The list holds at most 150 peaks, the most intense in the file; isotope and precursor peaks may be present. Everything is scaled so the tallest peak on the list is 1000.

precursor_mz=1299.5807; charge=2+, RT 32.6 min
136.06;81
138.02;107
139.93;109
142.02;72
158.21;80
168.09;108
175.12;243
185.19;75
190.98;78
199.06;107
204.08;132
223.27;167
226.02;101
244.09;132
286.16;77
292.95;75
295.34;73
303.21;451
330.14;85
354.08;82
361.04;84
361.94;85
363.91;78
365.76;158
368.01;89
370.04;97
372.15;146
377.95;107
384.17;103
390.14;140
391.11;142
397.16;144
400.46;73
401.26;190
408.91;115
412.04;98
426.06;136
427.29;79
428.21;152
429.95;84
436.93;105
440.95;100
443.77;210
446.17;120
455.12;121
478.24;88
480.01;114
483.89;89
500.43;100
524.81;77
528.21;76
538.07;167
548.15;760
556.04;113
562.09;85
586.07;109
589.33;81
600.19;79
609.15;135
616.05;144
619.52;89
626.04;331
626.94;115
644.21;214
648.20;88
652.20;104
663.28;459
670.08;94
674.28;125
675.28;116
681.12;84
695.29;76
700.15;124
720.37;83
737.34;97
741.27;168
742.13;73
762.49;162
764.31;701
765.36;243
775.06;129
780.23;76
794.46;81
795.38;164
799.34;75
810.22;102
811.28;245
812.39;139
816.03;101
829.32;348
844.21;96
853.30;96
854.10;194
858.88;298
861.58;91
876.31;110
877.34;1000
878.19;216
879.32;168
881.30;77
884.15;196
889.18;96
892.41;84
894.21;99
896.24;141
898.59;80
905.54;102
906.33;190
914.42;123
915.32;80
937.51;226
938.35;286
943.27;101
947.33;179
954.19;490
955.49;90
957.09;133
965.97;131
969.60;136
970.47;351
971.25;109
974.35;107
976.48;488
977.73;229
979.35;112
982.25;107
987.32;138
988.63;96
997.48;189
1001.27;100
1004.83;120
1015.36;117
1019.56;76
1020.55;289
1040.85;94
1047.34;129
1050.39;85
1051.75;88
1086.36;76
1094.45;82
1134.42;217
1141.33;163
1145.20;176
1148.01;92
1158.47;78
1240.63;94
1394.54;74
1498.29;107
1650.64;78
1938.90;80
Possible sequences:
  ENAGSNANATSSGSTDSAVITDGTSGAR, secure, 99%
Mods: none; Monoisotopic mass: 2597.1437 Da; Mass error: +1.2 ppm; Matched intensity: 31%; Bonds covered: 13 of 27; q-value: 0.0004; Protein's organism: Saccharomyces cerevisiae; Precursor neutral mass: 2597.147 Da
Assignments: y9 (877.34) | y6 (548.15) | y8 (764.31) | y10 (976.48) | y7 (663.28) | y3 (303.21) | b9 (829.32) | b9-18 (811.28) | y1 (175.12) | y8 iso1 (765.36) | y12 (1134.42) | y9 iso1 (878.19) | b7 (644.21) | b8-17 (741.27) | b4 (372.15) | y4 (390.14) | b9-18 iso1 (812.39) | b2 (244.09) | b2-18 (226.02) | b4-18 (354.08) | y1-17 (158.21) | y18-18 (1650.64) | y3-17 (286.16) | b12-18 (1086.36) | b8-17 iso1 (742.13)

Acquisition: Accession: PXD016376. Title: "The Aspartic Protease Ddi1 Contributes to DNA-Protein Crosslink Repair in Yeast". In terms of species, the sample is from Saccharomyces cerevisiae. The digest was prepared with trypsin. Instrument used: Orbitrap Fusion. Fragmentation used: HCD. Fragment masses are of low resolution, good to about 0.5 m/z.